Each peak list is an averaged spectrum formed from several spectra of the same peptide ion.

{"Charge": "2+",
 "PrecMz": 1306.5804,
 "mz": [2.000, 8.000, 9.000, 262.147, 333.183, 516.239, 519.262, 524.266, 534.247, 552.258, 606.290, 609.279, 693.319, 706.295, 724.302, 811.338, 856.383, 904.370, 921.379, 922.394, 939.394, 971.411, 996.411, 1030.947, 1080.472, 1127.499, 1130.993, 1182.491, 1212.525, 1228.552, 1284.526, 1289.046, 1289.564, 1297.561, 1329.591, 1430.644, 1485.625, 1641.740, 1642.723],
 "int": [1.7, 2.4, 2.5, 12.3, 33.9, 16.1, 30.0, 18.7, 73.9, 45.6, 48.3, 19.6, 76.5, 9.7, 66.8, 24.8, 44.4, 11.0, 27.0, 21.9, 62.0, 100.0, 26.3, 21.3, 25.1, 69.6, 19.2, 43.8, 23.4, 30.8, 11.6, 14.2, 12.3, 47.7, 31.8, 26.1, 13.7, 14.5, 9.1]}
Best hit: TSYTVGDSQGWTTTGVDYSSWASR
P(correct): 99%
Mods: none | Theoretical neutral mass: 2611.1463 Da | Share of listed intensity explained: 92% | Backbone bonds with an ion: 20 of 23 | Residues the ladder does not order: T1-S2, G15-V16, S23-R24
Labelled peaks: y2 at 262.15 | y3 at 333.18 | y4 at 519.26 | y5 at 606.29 | y6 at 693.32 | y7 at 856.38 | y8 at 971.41 | y10 at 1127.50 | y11 at 1228.55 | y12 at 1329.59 | y13 at 1430.64 | y19(2+) at 1030.95 | y20(2+) at 1080.47 | y21(2+) at 1130.99 | y22(2+) at 1212.53 | b5 at 552.26 | b6 at 609.28 | b7 at 724.30 | b8 at 811.34 | b9 at 939.39 | b10 at 996.41 | b11 at 1182.49 | b14 at 1485.63 | b5-H2O at 534.25 | b7-H2O at 706.30 | b9-H2O at 921.38 | a5 at 524.27 | prec-H2O(2+) at 1297.56 | b9-H2O 13C at 922.39

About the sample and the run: The sample material stems from Zea mays. Fragmentation by CID.